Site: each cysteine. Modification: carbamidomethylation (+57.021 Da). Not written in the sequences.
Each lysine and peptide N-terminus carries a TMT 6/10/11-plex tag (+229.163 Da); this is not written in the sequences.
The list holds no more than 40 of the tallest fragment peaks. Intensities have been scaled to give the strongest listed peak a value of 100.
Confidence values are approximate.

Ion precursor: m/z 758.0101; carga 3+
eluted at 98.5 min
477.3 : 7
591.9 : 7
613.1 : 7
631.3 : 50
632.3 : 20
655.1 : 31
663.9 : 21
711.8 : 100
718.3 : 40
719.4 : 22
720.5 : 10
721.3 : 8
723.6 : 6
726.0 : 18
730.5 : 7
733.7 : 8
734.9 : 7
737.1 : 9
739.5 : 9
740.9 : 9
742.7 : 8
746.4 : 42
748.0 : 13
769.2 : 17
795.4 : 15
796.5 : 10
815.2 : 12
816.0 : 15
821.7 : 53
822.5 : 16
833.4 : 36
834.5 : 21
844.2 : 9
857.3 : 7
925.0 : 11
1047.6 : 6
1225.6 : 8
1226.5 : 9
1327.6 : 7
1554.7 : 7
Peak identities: 477.3 [y(4)]; 631.3 [y(6)]; 718.3 [y(7)]; 833.4 [y(8)]; 1047.6 [y(10)]; 739.5 [y(14)++]; 795.4 [b(5)]; 1225.6 [b(9)]; 663.9 [b(10)++]; 1554.7 [b(12)]; 821.7 [b(13)++]; 815.2 [y(8)-H2O]; 730.5 [y(14)-H2O++]; 655.1 [b(10)-H2O++]; 711.8 [b(11)-H2O++]; 632.3 [y(6) isotope]; 719.4 [y(7) isotope]; 796.5 [b(5) isotope]; 834.5 [y(8) isotope]
Sequence: VAS[Phospho]VEEGDETLDSPGSQSR, highly likely
Modifications: phosphorylation on S3 | Molecular formula: C86[13C]4H148N24[15N]O41P | Precursor error: -1.0 ppm | Bonds covered: 7 of 18 | From protein: 1-phosphatidylinositol 4,5-bisphosphate phosphodiesterase eta-2 (Plch2, A2AP18) | Residues: 674-692 | Measured neutral mass: 2271.008 Da | Residues whose order the peaks leave open: V1-E5, E6-E9, P14-G15, S16-R19

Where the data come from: Taxonomy: Mus musculus. Experimental condition: material: striatum; treatment: L-DOPA; extract: phosphopeptide enrichment (Fe-NTA). Digestion enzyme: trypsin. Instrument and fragmentation method: Orbitrap Fusion, CID. Expect fragment mass errors of up to 0.5 m/z.